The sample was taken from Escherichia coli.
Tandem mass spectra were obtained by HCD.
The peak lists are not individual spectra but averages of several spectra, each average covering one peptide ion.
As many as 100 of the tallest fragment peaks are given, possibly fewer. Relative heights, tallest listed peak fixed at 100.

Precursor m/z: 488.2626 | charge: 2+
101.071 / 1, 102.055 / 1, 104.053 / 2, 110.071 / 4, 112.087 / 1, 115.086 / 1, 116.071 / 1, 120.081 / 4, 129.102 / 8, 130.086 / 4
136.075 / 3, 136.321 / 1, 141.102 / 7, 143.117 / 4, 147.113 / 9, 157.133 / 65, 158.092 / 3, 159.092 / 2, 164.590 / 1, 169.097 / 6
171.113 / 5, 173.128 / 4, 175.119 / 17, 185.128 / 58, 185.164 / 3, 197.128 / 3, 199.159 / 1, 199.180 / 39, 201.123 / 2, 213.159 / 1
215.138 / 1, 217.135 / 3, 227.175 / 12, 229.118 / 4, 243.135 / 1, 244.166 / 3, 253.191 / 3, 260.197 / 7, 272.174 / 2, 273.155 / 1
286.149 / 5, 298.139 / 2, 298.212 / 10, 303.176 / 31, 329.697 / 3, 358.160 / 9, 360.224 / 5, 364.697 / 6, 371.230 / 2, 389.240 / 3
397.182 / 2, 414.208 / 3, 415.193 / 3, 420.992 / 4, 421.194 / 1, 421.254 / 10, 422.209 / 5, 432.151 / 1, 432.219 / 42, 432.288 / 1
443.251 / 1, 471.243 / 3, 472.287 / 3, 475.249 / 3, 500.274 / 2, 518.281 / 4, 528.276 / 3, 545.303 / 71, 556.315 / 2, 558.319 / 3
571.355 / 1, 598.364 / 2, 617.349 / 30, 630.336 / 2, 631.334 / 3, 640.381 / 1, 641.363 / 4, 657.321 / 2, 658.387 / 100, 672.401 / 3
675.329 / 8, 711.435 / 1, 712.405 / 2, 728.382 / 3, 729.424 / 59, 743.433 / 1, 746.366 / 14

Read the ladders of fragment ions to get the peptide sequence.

Precursor m/z = 488.2626, charge = 2+, neutral mass = 974.511 Da.

y series | from C-terminus | start H2O + H+ (19.018):
y1 147.113: +128.095 = K
y2 260.197: +113.084 = L/I
y3 389.240: +129.043 = E
y4 518.281: +129.041 = E
From the last y ion to the whole peptide (MH+): 457.24 = a gap, left open

b ladder (N-terminus first), start = proton (1.007):
b2 185.128: +184.121 = a gap, perhaps A + L/I
b3 298.212: +113.084 = L/I

Given the precursor mass, the b ion at 298.212 and the y ion at 518.281 break bonds that are 160.03 apart: a gap, perhaps C + G

The steps fix (184.121 Da)L(160.03 Da)EELK, where a mass stands for residues that they leave open. Leu and Ile weigh the same, so both are written L.

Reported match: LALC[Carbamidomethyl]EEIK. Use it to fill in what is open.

184.121 Da is LA, whose residues add up to 184.121.
160.03 Da is C[Carbamidomethyl], whose residues add up to 160.031.
The whole peptide comes to 974.511 Da, against 974.511 measured.

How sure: high
Fragment matches: 157.133 [a2] | 185.128 [b2] | 298.212 [b3] | 147.113 [y1] | 129.102 [y1-H2O] | 260.197 [y2] | 518.281 [y4] | 130.086 [y1-NH3] | 389.240 [y3] | 371.230 [y3-H2O] | 500.274 [y4-H2O] | 102.055 [imm E]